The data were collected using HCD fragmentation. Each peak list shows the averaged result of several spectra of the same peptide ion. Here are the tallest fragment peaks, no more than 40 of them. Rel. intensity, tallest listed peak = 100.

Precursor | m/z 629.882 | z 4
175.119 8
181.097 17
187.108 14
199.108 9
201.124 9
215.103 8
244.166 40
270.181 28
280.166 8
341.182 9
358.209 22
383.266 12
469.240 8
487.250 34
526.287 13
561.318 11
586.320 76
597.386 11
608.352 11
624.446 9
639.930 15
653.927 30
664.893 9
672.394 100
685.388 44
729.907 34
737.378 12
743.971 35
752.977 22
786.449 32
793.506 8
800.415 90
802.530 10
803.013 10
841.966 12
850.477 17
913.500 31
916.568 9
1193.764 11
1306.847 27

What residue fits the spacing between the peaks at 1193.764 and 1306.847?
A residue mass of 113.084, that of leucine or isoleucine (L/I), matches the observed gap of 113.083.

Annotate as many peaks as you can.
244.17 (y2+ +PK), 358.21 (y3+ +N), 487.25 (y4+ +E), 586.32 (y5+ +V), 685.39 (y6+ +V), 800.42 (y7+ +D), 913.50 (y8+ +L), 270.18 (b3+ +VGL), 383.27 (b4+ +I), 624.45 (b6+ +KL), 1193.76 (b12+), 597.39 (b12++), 1306.85 (b13+ +L), 653.93 (b13++), 752.98 (b15++ +PT), 916.57 (b18++ +VLD), 341.18 (y3-NH3+), 469.24 (y4-H2O+), 743.97 (b15-H2O++), 793.51 (b16-H2O++), 181.10 (internal PT-H2O), 187.11 (internal DV-CO), 199.11 (internal PT), 201.12 (internal TV), 215.10 (internal DV), 526.29 (internal PTVLD)

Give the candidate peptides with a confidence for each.
VGLIKLKDGVGLLPTVLDVVENPK (high)

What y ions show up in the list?
y2, y3, y4, y5, y6, y7 and y8.

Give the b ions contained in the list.
b3, b4, b6, b12, b13, b15 and b18.